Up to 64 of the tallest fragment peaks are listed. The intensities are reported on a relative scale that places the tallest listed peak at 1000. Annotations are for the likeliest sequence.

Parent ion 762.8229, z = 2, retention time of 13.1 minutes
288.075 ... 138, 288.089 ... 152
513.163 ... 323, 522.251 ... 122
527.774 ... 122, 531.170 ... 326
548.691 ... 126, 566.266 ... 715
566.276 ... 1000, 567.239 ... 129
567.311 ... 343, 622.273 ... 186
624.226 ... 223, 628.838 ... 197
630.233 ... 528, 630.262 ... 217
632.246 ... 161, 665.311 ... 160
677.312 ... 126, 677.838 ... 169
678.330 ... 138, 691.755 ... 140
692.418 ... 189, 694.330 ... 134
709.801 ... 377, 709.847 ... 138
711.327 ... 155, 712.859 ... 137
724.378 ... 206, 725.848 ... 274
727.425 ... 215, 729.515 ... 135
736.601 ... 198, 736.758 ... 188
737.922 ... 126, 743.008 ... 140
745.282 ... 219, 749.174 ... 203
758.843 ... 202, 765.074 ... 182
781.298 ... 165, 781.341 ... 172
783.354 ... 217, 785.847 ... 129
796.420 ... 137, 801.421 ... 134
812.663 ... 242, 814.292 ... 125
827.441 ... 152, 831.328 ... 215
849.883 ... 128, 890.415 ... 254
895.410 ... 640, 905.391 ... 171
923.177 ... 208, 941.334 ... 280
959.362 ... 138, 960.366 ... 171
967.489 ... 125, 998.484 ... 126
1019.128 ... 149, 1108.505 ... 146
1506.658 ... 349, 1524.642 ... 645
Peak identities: 566.276 -> y4; 694.330 -> y5; 895.410 -> y7; 1108.505 -> y9; 531.170 -> b4; 630.233 -> b5; 831.328 -> b7; 959.362 -> b8; 677.312 -> y5-NH3; 513.163 -> b4-H2O; 814.292 -> b7-NH3; 1524.642 -> p
Suggested sequence: (cam)-DDENVNSQPFM(ox)R
Estimated confidence: 30%
Close rivals: -
Precursor neutral mass: 1523.631 Da

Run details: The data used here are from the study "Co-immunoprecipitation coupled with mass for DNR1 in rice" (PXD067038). Species: Oryza sativa. The study seeks protein interactors of DNR1, a rice factor regulating nitrogen use efficiency. DNR1-Flag was immunoprecipitated from transgenic rice lines and co-purified proteins were identified by mass spectrometry. Sample conditions: strain: Zhonghua 11; genotype: pAct::DNR1-Flag transgenic; treatment: anti-Flag co-immunoprecipitation of DNR1-Flag; extract: anti-Flag immunoprecipitate, gel band. Protease: trypsin. The peptide ions were fragmented by CID; the mass spectrometer was autoflex.